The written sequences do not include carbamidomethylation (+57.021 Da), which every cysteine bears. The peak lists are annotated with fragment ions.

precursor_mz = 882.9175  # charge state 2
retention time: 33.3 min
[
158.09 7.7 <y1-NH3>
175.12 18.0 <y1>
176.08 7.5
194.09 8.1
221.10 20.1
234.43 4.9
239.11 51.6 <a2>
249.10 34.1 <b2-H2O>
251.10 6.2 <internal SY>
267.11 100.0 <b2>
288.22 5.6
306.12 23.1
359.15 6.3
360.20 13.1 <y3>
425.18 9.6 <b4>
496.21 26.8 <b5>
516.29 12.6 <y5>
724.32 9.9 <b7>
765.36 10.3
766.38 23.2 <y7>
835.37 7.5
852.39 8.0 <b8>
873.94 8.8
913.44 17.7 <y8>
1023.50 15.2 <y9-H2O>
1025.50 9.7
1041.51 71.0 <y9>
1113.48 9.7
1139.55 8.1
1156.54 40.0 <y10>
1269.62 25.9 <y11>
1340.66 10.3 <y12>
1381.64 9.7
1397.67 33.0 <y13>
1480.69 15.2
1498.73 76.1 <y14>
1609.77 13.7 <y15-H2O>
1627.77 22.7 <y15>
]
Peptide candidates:
1. HETGAIDQFSYGVANR (0.99)
Modifications: none
Calculated mass: 1763.8227 Da
Precursor mass error: -1.3 ppm
Matched intensity: 81%
Bond coverage: 12 of 15
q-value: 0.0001
Order taken from the database: S10-Y11, G12-V13, A14-N15

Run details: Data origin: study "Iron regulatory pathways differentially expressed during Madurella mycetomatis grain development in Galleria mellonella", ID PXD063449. Origin (species): Madurella mycetomatis. Sample conditions: strain: MM55; material: mycelia; treatment: iron limitation; time: 7 days; medium: iron-deplete yeast nitrogen base with glucose and glutamine, pH 6.5; extract: SDS lysate, FASP tryptic digest. Cleaved with trypsin. Fragment spectra were generated by HCD and measured on Q Exactive.